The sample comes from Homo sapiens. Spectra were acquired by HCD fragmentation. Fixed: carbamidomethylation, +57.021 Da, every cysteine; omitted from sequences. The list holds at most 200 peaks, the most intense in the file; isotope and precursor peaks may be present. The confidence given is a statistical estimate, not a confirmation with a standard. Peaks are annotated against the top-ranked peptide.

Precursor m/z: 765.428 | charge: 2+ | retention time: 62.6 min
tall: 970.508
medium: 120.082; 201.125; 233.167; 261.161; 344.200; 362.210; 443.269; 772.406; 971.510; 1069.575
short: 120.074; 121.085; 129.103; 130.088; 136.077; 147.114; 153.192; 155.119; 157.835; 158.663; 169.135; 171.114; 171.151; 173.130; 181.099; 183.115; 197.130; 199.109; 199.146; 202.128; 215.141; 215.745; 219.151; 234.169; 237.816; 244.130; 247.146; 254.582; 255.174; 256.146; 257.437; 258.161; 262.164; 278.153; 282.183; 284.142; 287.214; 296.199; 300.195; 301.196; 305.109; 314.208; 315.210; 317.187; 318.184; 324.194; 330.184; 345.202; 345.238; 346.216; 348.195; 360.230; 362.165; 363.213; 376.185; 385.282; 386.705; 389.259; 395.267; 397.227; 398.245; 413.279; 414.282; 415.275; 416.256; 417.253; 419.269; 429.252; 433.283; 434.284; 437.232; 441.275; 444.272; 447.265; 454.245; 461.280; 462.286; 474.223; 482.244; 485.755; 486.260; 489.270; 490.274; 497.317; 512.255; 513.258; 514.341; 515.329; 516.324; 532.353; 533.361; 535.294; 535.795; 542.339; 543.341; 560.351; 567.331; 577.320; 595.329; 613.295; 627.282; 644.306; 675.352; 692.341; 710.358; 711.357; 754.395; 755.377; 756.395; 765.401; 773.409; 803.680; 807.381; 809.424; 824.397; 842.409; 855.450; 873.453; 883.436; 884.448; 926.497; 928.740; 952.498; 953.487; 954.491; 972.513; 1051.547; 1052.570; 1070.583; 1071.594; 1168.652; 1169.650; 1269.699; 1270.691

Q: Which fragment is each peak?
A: 147.114 (y1); 376.185 (y3); 489.270 (y4); 675.352 (y5); 772.406 (y6); 386.705 (y6^2); 873.453 (y7); 437.232 (y7^2); 970.508 (y8); 485.755 (y8^2); 1069.575 (y9); 535.294 (y9^2); 1168.652 (y10); 261.161 (b2); 362.210 (b3); 461.280 (b4); 560.351 (b5); 1269.699 (b11); 129.103 (y1-18); 130.088 (y1-17); 244.130 (y2-17); 754.395 (y6-18); 755.377 (y6-17); 855.450 (y7-18); 952.498 (y8-18); 953.487 (y8-17); 344.200 (b3-18); 443.269 (b4-18); 542.339 (b5-18); 233.167 (a2); 433.283 (a4); 532.353 (a5); 169.135 (internal VP-28); 171.114 (internal PT-28); 171.151 (internal VV-28); 173.130 (internal TV-28); 181.099 (internal PT-18); 183.115 (internal TV-18); 197.130 (internal VP); 199.109 (internal PT); 199.146 (internal VV); 201.125 (internal TV); 215.141 (internal IT); 256.146 (internal PW-28); 282.183 (internal TVV-18); 284.142 (internal PW); 296.199 (internal VVP); 300.195 (internal TVV); 314.208 (internal ITV); 397.227 (internal PWL); 413.279 (internal ITVV); 482.244 (internal PTPW); 512.255 (internal PWLD); 595.329 (internal PTPWL); 710.358 (internal PTPWLD); 120.082 (immonium F); 121.085 (immonium F isotope); 202.128 (internal TV isotope); 234.169 (a2 isotope); 262.164 (b2 isotope); 301.196 (internal TVV isotope); 345.202 (b3-18 isotope); 363.213 (b3 isotope); 434.284 (a4 isotope); 444.272 (b4-18 isotope); 462.286 (b4 isotope); 486.260 (y8^2 isotope); 490.274 (y4 isotope); 513.258 (internal PWLD isotope); 533.361 (a5 isotope); 535.795 (y9^2 isotope); 543.341 (b5-18 isotope); 711.357 (internal PTPWLD isotope); 773.409 (y6 isotope); 954.491 (y8-17 isotope); 971.510 (y8 isotope); 972.513 (y8 2nd isotope); 1070.583 (y9 isotope); 1071.594 (y9 2nd isotope); 1169.650 (y10 isotope); 1270.691 (b11 isotope)

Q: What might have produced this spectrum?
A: FITVVPTPWLDNK
P(correct): 99%